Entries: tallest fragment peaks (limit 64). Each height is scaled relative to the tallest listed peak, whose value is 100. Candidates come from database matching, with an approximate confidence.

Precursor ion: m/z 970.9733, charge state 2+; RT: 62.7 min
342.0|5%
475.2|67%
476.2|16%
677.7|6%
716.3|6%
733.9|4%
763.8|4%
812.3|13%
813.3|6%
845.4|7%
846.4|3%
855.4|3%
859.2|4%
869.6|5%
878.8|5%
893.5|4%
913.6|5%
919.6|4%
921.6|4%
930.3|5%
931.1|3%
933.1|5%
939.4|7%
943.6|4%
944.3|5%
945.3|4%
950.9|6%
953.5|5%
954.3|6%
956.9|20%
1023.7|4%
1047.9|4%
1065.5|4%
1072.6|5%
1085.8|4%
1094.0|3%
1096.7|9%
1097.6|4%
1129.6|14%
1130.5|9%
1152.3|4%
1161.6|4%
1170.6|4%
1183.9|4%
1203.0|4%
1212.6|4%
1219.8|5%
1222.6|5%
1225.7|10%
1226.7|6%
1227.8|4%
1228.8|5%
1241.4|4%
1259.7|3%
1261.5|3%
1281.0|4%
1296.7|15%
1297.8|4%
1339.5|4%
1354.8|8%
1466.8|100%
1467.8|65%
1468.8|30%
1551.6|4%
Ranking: {"AADVGADLVGKVEAGIPEDD": "90%"}
Mods: none; Calculated monoisotopic mass: 1939.9375 Da; Intensity explained: 61%; Bond coverage: 7 of 19; Termini: one end was not made by the enzyme
Ion assignments:
mz,ion
475.2,y4
476.2,y4 isotope
716.3,y7
812.3,b9
813.3,b9 isotope
845.4,y8
846.4,y8 isotope
869.6,b10
944.3,y9
1072.6,y10
1096.7,b12
1097.6,b12 isotope
1129.6,y11
1130.5,y11 isotope
1225.7,b13
1226.7,b13 isotope
1296.7,b14
1297.8,b14 isotope
1466.8,b16
1467.8,b16 isotope

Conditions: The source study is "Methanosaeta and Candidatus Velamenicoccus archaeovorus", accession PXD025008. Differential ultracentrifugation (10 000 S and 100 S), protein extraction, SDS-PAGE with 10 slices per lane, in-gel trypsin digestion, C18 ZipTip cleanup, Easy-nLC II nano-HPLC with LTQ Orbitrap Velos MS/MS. Peptides were produced with trypsin as the protease. Acquired on LTQ Orbitrap Velos with CID. Fragment masses are of low resolution, good to about 0.5 m/z.